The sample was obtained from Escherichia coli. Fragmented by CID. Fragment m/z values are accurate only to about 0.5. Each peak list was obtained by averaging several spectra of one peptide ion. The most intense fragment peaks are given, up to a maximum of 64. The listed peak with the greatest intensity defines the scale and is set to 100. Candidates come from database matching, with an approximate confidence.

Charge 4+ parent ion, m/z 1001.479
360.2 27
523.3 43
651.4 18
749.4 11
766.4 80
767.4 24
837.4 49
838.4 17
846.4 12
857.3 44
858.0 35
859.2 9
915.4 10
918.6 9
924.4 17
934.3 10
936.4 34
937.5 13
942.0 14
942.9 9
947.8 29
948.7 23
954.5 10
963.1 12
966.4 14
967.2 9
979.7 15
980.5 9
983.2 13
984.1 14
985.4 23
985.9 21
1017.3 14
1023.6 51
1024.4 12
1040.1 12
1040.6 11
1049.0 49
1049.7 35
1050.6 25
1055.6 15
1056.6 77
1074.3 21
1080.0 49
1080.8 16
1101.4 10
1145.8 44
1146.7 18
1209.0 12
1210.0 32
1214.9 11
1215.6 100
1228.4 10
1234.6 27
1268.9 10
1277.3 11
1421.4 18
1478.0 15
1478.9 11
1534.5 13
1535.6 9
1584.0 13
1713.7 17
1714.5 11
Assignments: y3 +GQR at 360.2; y4 +Y at 523.3; y5 +Q at 651.4; y6 +D at 766.4; y7 +A at 837.4; y8 +V at 936.4; y9 +L at 1049.7; y22++ at 1145.8; b9 at 915.4; b11 +GE at 1101.4; b16 at 1713.7; b16++ at 857.3; b19++ +PGG at 963.1; b21++ +AT at 1049.0; b25++ at 1268.9; b28++ +YAA at 1421.4; b29++ +L at 1478.0; b30++ +L at 1534.5; b31++ +V at 1584.0; y6-NH3 at 749.4; y19++ or b21-H2O++ at 1040.1; b24-H2O++ or y23-H2O++ at 1210.0; y6 isotope at 767.4; y7 isotope at 838.4; y8 isotope at 937.5; y9 isotope at 1050.6; b16 isotope at 1714.5
Best hit: IVAEAAC(cam)AEGETIHNM(ox)PGGATPDQVYAALLVADQYGQR
P(correct): 90%
Formula: C171H268N48O59S2; Calculated monoisotopic mass: 4001.8888 Da; Explained intensity: 47%; Protein's organism: Escherichia coli; Stretches of unproven order: I1-E9, G10-E11, T12-M16, P17-G19, A20-T21, P22-V25, Y26-A28, G36-R38